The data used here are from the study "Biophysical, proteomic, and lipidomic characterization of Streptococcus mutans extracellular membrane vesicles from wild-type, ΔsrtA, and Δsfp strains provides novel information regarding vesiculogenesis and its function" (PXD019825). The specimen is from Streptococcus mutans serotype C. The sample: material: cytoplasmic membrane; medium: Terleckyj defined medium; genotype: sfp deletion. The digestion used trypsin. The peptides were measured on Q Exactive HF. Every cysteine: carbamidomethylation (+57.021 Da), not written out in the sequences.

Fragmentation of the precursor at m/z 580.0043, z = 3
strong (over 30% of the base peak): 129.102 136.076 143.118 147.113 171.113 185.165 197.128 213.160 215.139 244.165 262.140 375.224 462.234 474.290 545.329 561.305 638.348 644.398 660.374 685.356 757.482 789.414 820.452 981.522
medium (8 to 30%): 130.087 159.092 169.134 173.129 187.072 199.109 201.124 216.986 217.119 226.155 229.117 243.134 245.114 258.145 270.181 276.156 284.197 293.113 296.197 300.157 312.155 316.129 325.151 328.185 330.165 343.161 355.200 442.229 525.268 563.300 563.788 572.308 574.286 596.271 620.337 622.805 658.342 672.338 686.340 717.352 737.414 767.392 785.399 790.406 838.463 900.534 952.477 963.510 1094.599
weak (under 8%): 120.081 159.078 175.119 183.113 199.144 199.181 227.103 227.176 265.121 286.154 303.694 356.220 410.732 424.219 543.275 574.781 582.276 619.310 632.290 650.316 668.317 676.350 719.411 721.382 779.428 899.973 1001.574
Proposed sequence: VPVPTGSVTE(+14.02)LVAVLDK (90%)
Formula: C79H136N18O25 | Error: -0.8 ppm | Share of listed intensity explained: 40% | Bonds covered: 12 of 16 | Protein match: Glyceraldehyde-3-phosphate dehydrogenase (gapC, Q8DVV3) | Position in protein: 237-253 | Residues the ladder does not order: V1-P2, P4-S7
Marked peaks:
y1-H2O 129.102
y1-NH3 130.087
y1 147.113
a2 169.134
b2 197.128
y2-NH3 245.114
y2 262.140
int(VAV) 270.181
int(LVA) 284.197
b3 296.197
int(VLD) 328.185
int(PTGS) 343.161
int(VPTG) 355.200
int(E(+14.02)LV) 356.220
y3 375.224
int(PTGSV) 442.229
y4 474.290
int(PTGSVT) 543.275
y5 545.329
b7-H2O 620.337
b7 638.348
y6 644.398
b8-H2O 719.411
b8 737.414
y7 757.482
b9-H2O 820.452
b9 838.463
y8 900.534
b10-H2O 963.510
b10 981.522
y9 1001.574
b11 1094.599